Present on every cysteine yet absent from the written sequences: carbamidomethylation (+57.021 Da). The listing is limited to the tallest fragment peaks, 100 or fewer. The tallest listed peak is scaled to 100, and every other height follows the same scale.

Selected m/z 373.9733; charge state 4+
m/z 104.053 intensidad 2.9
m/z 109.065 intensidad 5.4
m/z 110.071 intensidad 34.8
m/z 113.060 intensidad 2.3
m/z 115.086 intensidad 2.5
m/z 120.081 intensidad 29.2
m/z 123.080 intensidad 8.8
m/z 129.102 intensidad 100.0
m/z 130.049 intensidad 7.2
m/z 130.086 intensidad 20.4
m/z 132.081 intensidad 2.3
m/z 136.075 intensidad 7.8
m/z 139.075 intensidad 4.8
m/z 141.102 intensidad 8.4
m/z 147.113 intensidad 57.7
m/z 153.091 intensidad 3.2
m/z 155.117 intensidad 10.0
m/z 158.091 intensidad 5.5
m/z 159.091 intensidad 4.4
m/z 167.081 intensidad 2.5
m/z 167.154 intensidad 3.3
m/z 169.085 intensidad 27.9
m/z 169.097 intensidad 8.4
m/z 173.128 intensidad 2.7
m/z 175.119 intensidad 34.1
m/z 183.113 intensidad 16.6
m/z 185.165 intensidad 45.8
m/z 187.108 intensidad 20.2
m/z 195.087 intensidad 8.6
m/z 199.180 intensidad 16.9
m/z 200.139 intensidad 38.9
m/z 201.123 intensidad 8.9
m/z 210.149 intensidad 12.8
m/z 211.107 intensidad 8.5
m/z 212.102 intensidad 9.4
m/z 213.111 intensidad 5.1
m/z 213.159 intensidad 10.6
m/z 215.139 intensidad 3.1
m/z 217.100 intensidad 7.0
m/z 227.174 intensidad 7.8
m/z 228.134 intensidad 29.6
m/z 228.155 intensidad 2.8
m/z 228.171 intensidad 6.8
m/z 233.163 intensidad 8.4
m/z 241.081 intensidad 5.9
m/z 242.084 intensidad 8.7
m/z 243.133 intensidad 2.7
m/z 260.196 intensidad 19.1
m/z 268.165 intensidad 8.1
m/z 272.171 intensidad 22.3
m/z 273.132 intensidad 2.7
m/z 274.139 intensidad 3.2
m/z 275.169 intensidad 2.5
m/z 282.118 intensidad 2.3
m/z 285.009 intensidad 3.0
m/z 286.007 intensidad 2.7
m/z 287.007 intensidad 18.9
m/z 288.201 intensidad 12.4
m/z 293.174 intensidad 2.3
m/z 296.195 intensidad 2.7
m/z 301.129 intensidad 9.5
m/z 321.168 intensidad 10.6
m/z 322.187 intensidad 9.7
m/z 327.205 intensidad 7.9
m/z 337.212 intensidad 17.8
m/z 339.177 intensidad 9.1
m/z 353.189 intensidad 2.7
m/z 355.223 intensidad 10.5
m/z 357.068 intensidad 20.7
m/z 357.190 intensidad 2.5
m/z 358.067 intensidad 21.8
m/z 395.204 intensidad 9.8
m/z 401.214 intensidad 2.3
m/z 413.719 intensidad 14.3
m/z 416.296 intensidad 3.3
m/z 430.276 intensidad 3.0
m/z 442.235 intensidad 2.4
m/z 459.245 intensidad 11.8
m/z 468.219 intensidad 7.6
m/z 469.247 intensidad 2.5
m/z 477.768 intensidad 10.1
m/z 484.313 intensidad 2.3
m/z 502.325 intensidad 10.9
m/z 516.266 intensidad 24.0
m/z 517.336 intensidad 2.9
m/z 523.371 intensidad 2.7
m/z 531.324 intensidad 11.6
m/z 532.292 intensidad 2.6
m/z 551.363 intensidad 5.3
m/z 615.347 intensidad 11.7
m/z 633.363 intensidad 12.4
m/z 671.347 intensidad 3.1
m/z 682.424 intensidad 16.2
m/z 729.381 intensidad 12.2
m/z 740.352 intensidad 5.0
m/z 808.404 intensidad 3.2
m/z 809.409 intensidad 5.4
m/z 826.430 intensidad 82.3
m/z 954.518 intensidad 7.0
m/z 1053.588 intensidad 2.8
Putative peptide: VLNIVKPNVGHFR
Est. probability: 0.99
Modified residues: none | Chemical formula: C69H113N21O16 | Calculated mass: 1491.8674 Da | Precursor mass error: -2.2 ppm | Share of listed intensity explained: 29% | Cleavages seen: 10 of 12 | Source protein: Phosphatidate cytidylyltransferase, mitochondrial (Tamm41, Q3TUH1) | Species: Mus musculus
Fragment annotation:
ion	m/z
imm H	110.071
imm F	120.081
y1-NH3	158.091
y1	175.119
a2	185.165
b2	213.159
y2	322.187
b3	327.205
y7++	413.719
y3	459.245
y8-NH3++	469.247
y8++	477.768
y4	516.266
y6	729.381
y7-NH3	809.409
y7	826.430
y8	954.518
y9	1053.588

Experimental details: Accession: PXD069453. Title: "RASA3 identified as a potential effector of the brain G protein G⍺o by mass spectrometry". The biological source of the sample is Mus musculus. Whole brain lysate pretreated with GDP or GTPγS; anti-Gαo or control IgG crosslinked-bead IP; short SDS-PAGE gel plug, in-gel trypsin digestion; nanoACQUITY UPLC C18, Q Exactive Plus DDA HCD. Recorded for this sample: material: whole brain lysate immunoprecipitate; treatment: anti-Gαo IP, GDP; dose: 100 µM nucleotide; extract: gel plug in-gel tryptic digest. Protease used: trypsin. Note that the instrument was Q Exactive Plus.